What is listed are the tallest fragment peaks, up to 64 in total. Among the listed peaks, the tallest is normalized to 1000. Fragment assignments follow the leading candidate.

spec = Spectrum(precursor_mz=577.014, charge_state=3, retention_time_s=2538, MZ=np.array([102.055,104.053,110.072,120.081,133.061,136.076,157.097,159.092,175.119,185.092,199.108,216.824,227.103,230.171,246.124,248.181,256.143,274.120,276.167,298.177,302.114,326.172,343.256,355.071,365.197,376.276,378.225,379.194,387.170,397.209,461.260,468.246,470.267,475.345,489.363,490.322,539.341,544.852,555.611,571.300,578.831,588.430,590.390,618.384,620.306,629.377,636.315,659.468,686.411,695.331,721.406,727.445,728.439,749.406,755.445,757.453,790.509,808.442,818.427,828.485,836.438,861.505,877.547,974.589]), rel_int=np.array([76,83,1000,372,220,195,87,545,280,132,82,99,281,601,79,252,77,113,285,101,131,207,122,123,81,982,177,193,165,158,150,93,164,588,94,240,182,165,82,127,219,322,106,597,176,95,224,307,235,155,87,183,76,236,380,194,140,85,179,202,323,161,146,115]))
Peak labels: Imm-H = 110.072 | y(1) = 376.276 | whole tag = 230.171 | b(3) = 618.384 | y(2) = 475.345 | b(4) = 755.445 | Imm-F = 120.081 | y(3) = 588.430 | y(4) = 659.468 | b(2) = 490.322 | a(4) = 727.445 | b(4)²⁺ = 378.225 | int(PSMA) = 387.170 | b(6)²⁺ = 470.267 | b(6)-H2O²⁺ = 461.260 | y(6) = 877.547 | y(5) = 790.509 | int(PS) = 185.092 | b(8)²⁺ = 571.300 | b(1) = 343.256 | y(7) = 974.589 | a(3) = 590.390 | int(PS-CO) = 157.097 | Imm-M = 104.053
Top candidate: (+229.16)-LFQHPSMAIVK(+229.16) (confident, 99%)
Formula: C75[13C]8H135N17[15N]2O18S; Calculated mass: 1728.0162 Da; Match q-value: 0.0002; Species: Rattus norvegicus; Measured neutral mass: 1728.020 Da; Residues the ladder does not order: none

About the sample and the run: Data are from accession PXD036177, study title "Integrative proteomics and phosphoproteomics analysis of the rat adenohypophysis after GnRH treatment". Source organism: Rattus norvegicus. The sample: material: adenohypophysis; multiplexed conditions: negative control and GnRH (gonadorelin) treated. The proteins underwent trypsin digestion. Recorded with HCD fragmentation (instrument: Q Exactive HF).